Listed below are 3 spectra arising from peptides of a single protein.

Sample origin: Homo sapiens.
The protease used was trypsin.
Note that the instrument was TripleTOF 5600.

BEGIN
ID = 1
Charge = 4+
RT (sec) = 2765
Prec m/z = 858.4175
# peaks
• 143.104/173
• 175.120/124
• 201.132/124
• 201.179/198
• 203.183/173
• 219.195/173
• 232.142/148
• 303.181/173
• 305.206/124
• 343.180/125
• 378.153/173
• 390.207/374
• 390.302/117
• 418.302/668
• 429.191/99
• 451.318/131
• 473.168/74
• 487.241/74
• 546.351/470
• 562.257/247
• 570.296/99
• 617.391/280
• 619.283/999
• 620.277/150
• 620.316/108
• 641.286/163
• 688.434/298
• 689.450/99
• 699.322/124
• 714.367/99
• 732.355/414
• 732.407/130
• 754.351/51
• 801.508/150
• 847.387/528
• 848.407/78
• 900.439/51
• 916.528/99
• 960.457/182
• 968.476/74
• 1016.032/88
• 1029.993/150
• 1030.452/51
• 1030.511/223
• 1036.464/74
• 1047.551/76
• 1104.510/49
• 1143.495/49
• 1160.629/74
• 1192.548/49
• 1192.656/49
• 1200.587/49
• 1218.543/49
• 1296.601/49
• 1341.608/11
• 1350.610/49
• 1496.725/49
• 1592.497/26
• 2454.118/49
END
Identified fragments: 175.120 [y1+], 232.142 [y2+], 303.181 [y3+], 390.207 [y4+], 562.257 [y6+], 619.283 [y7+], 732.355 [y8+], 847.387 [y9+], 960.457 [y10+], 1104.510 [y12+], 418.302 [b1+], 546.351 [b2+], 617.391 [b3+], 688.434 [b4+], 801.508 [b5+], 916.528 [b6+], 1160.629 [b8+], 1029.993 [b17++], 714.367 [y8-H2O+], 2454.118 [b22-NH3+], 1341.608 [b24-NH3++], 390.302 [a1+]
ID: (+304.21)-LQAALDDEEAGGRPAMEPGNGSLDLGGDSAGR
Probability correct: 99%

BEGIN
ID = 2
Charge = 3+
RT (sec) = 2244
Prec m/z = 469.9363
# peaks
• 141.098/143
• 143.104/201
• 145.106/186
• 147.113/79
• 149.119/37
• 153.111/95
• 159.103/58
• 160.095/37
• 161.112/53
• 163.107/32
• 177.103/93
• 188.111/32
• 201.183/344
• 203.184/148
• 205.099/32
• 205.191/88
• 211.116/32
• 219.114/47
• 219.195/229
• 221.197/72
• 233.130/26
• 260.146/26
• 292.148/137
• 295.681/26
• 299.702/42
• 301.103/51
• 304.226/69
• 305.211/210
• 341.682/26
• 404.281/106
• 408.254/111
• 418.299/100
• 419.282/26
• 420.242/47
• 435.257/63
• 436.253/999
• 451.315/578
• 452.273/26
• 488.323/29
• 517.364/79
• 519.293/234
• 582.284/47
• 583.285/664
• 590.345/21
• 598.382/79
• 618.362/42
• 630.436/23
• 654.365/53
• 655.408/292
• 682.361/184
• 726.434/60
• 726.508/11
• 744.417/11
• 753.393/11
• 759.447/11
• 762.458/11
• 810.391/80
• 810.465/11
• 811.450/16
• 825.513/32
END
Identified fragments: 451.315 [y1+], 598.382 [y2+], 299.702 [y2++], 655.408 [y3+], 726.434 [y4+], 825.513 [y5+], 436.253 [b1+], 583.285 [b2+], 682.361 [b3+], 753.393 [b4+], 519.293 [b2-CH4SO+], 618.362 [b3-CH4SO+], 408.254 [a1+], 654.365 [a3+], 177.103 [int. GF-CO], 205.099 [int. GF], 305.211 [tag ion]
ID: (+304.21)-MM(+15.99)VAGFK(+304.21)
Probability correct: 99%

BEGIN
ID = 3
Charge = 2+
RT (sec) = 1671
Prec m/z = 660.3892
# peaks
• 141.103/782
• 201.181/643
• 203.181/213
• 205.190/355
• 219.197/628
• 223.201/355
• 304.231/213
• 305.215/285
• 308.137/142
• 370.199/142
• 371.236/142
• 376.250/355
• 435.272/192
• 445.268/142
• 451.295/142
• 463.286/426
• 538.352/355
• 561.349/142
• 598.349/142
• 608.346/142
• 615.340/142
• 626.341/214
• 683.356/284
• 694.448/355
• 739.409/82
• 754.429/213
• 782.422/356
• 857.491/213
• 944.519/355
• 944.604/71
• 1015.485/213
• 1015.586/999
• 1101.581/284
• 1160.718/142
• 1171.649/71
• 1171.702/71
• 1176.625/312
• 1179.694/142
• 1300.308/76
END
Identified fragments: 538.352 [y2+], 694.448 [y4+], 857.491 [y5+], 944.519 [y6+], 376.250 [b1+], 463.286 [b2+], 626.341 [b3+], 683.356 [b4+], 782.422 [b5+], 445.268 [b2-H2O+], 608.346 [b3-H2O+], 598.349 [a3+]
ID: (+304.21)-ASYGVSK(+304.21)
Probability correct: 99%

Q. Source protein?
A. Heterogeneous nuclear ribonucleoprotein U (HNRNPU, Q00839).

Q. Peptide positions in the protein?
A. LQAALDDEEAGGRPAMEPGNGSLDLGGDSAGR (38-69), ASYGVSK (325-331), MMVAGFK (537-543).

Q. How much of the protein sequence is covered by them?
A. The peptides cover 46 of the 825 residues, i.e. 6%.